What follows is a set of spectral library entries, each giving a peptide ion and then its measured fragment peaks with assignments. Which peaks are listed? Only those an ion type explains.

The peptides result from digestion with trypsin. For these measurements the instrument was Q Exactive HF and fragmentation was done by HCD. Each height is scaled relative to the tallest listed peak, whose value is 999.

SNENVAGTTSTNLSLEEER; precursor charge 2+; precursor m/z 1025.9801
175.118;80 [y1]
202.082;240 [b2]
244.094;143 [int NE]
304.160;64 [y2]
314.099;85 [b3-NH3]
331.124;200 [b3]
428.143;158 [b4-NH3]
433.200;95 [y3]
445.168;272 [b4]
516.242;75 [a5]
527.206;174 [b5-NH3]
544.236;282 [b5]
562.242;77 [y4]
598.244;120 [b6-NH3]
762.358;171 [y6]
989.483;146 [y8]
1090.535;161 [y9]
1177.566;305 [y10]
1278.616;289 [y11]
1379.648;119 [y12]
1418.677;85 [y13-H2O]
1436.686;717 [y13]
1489.694;83 [b15]
1507.722;999 [y14]
1606.766;127 [y15]
Match probability: 99%

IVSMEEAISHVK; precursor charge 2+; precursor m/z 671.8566
101.108;29 [K immonium]
102.055;25 [E immonium]
104.053;48 [M immonium]
110.072;62 [H immonium]
129.102;267 [y1-H2O]
130.086;42 [y1-NH3]
147.113;69 [y1]
185.165;999 [a2]
187.108;53 [int VS]
191.085;138 [int SM-CO]
209.140;20 [int HV-CO]
213.160;363 [b2]
219.080;96 [int SM]
225.098;58 [int SH]
237.135;41 [int HV]
246.181;52 [y2]
259.092;24 [int EE]
261.090;30 [int ME]
282.181;73 [b3-H2O]
300.191;141 [b3]
324.165;43 [int SHV]
348.122;46 [int SME]
383.239;98 [y3]
447.735;25 [y8-H2O^2]
470.272;225 [y4]
477.162;25 [int SMEE]
522.263;27 [y9^2]
565.779;61 [y10^2]
583.356;74 [y5]
615.313;30 [y11^2]
654.393;118 [y6]
765.426;20 [y7-H2O]
783.435;156 [y7]
894.469;39 [y8-H2O]
912.478;223 [y8]
1043.516;102 [y9]
1112.536;35 [y10-H2O]
1130.549;633 [y10]
1229.619;69 [y11]
Match probability: 99%

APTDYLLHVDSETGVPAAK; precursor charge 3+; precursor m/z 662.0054
110.072;453 [H immonium]
129.102;221 [y1-H2O]
130.087;105 [y1-NH3]
136.076;155 [Y immonium]
141.102;640 [a2]
147.113;230 [y1]
169.097;561 [b2]
171.113;140 [int PT-CO]
199.072;40 [int TD-H2O]
199.108;134 [int PT]
200.139;78 [y2-H2O]
217.082;76 [int TD]
218.150;259 [y2]
237.134;45 [int HV]
240.134;168 [int PAA]
251.151;42 [int LH]
258.145;40 [int TGV]
270.145;55 [b3]
279.098;57 [int DY]
289.187;80 [y3]
314.134;88 [int PTD]
352.162;40 [int HVD]
368.230;43 [y4-H2O]
380.146;128 [int TDY]
385.175;52 [b4]
386.240;999 [y4]
456.235;90 [b8^2]
477.196;45 [int PTDY]
493.229;62 [int TDYL]
542.329;117 [y6]
590.280;71 [int PTDYL]
605.806;226 [y12^2]
638.327;320 [y18^3]
643.384;128 [y7]
703.363;60 [int PTDYLL]
718.890;57 [y14^2]
800.422;102 [y15^2]
842.432;59 [y9-NH3]
857.934;183 [y16^2]
859.454;131 [y9]
908.460;345 [y17^2]
974.478;280 [y10]
1073.548;209 [y11]
1210.601;148 [y12]
Match probability: 99%

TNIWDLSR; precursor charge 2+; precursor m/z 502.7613
159.092;266 [W immonium]
175.119;199 [y1]
188.104;108 [a2]
198.087;65 [b2-H2O]
199.071;68 [b2-NH3]
216.098;999 [b2]
245.123;51 [y2-NH3]
262.151;63 [y2]
329.181;65 [b3]
375.235;304 [y3]
490.261;474 [y4]
676.340;592 [y5]
789.426;312 [y6]
Match probability: 99%

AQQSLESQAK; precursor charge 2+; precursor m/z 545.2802
101.071;391 [Q immonium]
102.056;119 [E immonium]
129.102;601 [y1-H2O]
130.086;204 [y1-NH3]
147.113;514 [y1]
172.108;135 [a2]
183.077;619 [b2-NH3]
188.102;58 [int QS-CO]
200.103;999 [b2]
201.124;140 [y2-NH3]
216.097;117 [int QS]
218.150;215 [y2]
257.124;61 [int QQ]
287.135;65 [int SQA]
328.161;101 [b3]
329.181;127 [y3-NH3]
346.208;110 [y3]
433.241;333 [y4]
436.728;223 [y8-H2O^2]
458.224;57 [int QSLE]
500.756;160 [y9-H2O^2]
562.285;224 [y5]
675.367;201 [y6]
762.397;606 [y7]
872.446;171 [y8-H2O]
873.434;412 [y8-NH3]
890.455;441 [y8]
1001.487;121 [y9-NH3]
Match probability: 99%

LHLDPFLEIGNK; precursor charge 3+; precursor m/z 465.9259
102.055;120 [E immonium]
110.072;146 [H immonium]
120.081;999 [F immonium]
129.102;346 [y1-H2O]
130.086;64 [y1-NH3]
147.113;159 [y1]
172.072;25 [int GN]
215.139;125 [int LE-CO]
217.133;47 [int PF-CO]
223.155;61 [a2]
225.123;54 [int LE-H2O]
240.134;31 [b4^2]
243.133;103 [int LE]
244.130;58 [y2-NH3]
245.128;28 [int PF]
251.150;350 [b2]
261.156;119 [y2]
301.150;43 [y3-NH3]
318.177;406 [y3]
364.233;116 [b3]
366.177;94 [int HLD]
431.261;291 [y4]
461.251;49 [b4-H2O]
463.229;27 [int HLDP]
479.261;396 [b4]
542.292;124 [y5-H2O]
548.316;37 [a5]
560.304;256 [y5]
576.315;184 [b5]
673.389;152 [y6]
695.385;57 [a6]
723.381;240 [b6]
965.509;23 [b8]
Match probability: 99%